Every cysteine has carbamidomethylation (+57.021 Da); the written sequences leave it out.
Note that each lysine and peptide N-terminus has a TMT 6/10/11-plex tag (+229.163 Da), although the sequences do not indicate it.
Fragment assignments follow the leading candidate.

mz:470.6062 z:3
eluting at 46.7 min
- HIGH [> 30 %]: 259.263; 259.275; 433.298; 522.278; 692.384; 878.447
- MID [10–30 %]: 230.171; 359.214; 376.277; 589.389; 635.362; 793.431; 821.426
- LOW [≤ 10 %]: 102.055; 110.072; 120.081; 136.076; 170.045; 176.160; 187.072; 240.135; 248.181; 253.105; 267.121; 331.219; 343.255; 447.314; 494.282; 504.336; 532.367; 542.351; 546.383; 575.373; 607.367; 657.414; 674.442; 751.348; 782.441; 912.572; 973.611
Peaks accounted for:
376.277 y1
433.298 y2
532.367 y3
589.389 y4
359.214 b1
522.278 b2
635.362 b3
692.384 b4
821.426 b5
878.447 b6
331.219 a1
494.282 a2
607.367 a3
793.431 a5
187.072 int. GE
102.055 E immonium
136.076 Y immonium
230.171 tag ion
Matches: {"EYLGEGVGK": "99%"}
Calculated monoisotopic mass: 1408.7968 Da; Intensity explained: 75%; Backbone bonds with an ion: 8 of 8; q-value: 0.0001; Protein: Glutamyl-tRNA(Gln) amidotransferase subunit A (gatA, O06491); Residues: 266-274; Organism: Bacillus subtilis; Order not fixed by the main ion series: none

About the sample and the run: Species of origin: Bacillus subtilis PY79. Experimental condition: strain: PY79; material: mature spores; extract: high pH reversed-phase peptide fraction; fraction: 3. Protease for the digest: trypsin. The data come from Orbitrap Fusion.